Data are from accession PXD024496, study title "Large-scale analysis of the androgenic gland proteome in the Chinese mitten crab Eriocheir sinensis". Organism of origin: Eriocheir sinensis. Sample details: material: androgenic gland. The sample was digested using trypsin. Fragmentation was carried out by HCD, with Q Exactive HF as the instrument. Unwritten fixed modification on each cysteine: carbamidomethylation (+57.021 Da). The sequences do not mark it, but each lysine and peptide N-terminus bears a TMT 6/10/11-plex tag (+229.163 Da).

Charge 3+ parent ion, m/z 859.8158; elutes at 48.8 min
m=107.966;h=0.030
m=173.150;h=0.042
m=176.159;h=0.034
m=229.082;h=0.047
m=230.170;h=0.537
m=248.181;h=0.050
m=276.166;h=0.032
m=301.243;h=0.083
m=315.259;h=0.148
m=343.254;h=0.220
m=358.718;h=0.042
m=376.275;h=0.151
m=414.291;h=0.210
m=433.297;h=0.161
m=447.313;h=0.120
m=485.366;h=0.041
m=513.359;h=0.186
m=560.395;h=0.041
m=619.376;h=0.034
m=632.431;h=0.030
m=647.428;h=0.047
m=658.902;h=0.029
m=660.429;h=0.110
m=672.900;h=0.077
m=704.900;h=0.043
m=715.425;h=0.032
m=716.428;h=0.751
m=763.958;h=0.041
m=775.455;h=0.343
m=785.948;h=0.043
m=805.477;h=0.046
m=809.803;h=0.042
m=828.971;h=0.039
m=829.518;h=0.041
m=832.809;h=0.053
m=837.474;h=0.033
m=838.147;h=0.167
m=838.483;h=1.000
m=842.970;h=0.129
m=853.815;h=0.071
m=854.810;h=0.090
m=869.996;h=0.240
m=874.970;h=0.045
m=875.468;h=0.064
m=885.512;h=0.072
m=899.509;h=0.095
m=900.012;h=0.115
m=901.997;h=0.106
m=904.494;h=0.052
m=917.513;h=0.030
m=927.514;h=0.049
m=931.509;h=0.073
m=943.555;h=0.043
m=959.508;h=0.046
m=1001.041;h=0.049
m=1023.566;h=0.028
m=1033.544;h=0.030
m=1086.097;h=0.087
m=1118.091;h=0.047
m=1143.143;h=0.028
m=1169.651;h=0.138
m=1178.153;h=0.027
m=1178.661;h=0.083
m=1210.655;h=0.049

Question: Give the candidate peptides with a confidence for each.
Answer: IAVFN[Deamidated]EM[Oxidation]KPENIPWGK [0.99]

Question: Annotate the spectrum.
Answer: tag ion = 230.170, a1 = 315.259, b1 = 343.254, y4++ = 358.718, y1 = 376.275, b2 = 414.291, y2 = 433.297, a3 = 485.366, b3 = 513.359, y3 = 619.376, a4 = 632.431, b4 = 660.429, b8++ = 704.900, y4 = 716.428, y9++ = 763.958, b5 = 775.455, y10-CH4SO++ = 805.477, y5 = 829.518, y10++ = 837.474, precursor-CH4SO+++ = 838.483, precursor-H2O+++ = 853.815, y11-CH4SO++ = 869.996, b11++ = 874.970, b11++ iso1 = 875.468, y11++ = 901.997, b6 = 904.494, y12-CH4SO++ = 927.514, b12++ = 931.509, y6 = 943.555, y12++ = 959.508, y15-CH4SO++ = 1086.097, y15++ = 1118.091, y8 = 1169.651

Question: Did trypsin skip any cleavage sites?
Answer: No site was missed.

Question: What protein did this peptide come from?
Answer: Glyceraldehyde-3-phosphate dehydrogenase (D7RF64), residues 71 to 86.

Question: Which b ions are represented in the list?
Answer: b1, b2, b3, b4, b5, b6, b8, b11 and b12.

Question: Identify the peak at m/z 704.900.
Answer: m/z 704.900 is due to b8++, that is, the first 8 residues (IAVFNEMK), charge 2+.